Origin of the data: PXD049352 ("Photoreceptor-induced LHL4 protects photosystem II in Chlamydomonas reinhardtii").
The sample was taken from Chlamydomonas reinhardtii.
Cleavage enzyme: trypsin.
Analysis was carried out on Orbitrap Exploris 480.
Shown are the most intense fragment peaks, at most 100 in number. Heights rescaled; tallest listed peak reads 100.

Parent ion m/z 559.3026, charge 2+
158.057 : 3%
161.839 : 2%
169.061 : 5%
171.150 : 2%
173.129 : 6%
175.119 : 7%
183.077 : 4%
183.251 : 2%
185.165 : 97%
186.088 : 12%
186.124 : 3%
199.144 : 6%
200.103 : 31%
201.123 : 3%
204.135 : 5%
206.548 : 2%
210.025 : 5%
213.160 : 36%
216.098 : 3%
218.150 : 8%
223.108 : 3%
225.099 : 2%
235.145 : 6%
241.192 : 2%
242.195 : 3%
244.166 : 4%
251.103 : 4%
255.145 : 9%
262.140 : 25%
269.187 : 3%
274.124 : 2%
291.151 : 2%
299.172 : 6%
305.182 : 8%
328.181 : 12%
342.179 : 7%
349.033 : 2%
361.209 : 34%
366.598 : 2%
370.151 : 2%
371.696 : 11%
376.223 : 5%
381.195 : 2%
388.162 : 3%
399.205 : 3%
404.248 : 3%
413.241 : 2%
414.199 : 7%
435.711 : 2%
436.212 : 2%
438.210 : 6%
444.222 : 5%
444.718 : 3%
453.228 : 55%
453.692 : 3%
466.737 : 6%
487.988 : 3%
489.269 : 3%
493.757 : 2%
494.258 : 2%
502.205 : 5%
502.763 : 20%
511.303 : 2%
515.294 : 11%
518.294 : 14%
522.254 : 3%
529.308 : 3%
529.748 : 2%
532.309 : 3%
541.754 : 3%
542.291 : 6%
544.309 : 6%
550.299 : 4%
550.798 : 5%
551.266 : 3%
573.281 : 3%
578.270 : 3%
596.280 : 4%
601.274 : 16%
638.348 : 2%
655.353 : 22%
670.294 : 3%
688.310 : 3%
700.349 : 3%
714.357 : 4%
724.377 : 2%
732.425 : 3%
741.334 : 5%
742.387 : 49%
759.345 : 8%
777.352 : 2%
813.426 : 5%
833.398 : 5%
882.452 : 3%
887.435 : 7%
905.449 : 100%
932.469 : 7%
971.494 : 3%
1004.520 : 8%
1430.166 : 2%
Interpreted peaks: a2+ = 185.165; y2-NH3+ = 201.123; b2+ = 213.160; y2+ = 218.150; YS-CO internal = 223.108; SH internal = 225.099; YS internal = 251.103; y3+ = 305.182; y6++ = 328.181; YSH-H2O internal = 370.151; y7++ = 371.696; b3+ = 376.223; YSH internal = 388.162; y4+ = 404.248; SHNV internal = 438.210; y8-H2O++ = 444.222; y8-NH3++ = 444.718; y8++ = 453.228; y9-H2O++ = 493.757; y9-H2O++ isotope = 494.258; YSHN internal = 502.205; y9++ = 502.763; y5+ = 518.294; precursor-H2O++ = 550.299; precursor-H2O++ isotope = 550.798; y6+ = 655.353; b6+ = 714.357; y7-H2O+ = 724.377; y7+ = 742.387; b7+ = 813.426; b8-H2O+ = 882.452; y8-H2O+ = 887.435; y8+ = 905.449; b9+ = 971.494; y9+ = 1004.520
Proposed peptides: {"LVYSHNVSAK": "99%"}
Modifications: none
Molecular formula: C50H80N14O15
Monoisotopic mass: 1116.5928 Da
Mass error: -1.9 ppm
Matched intensity: 60%
Backbone bonds with an ion: 9 of 9
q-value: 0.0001
From protein: Uncharacterized protein (CHLRE_01g013700v5, A8HPF4)
Protein's organism: Chlamydomonas reinhardtii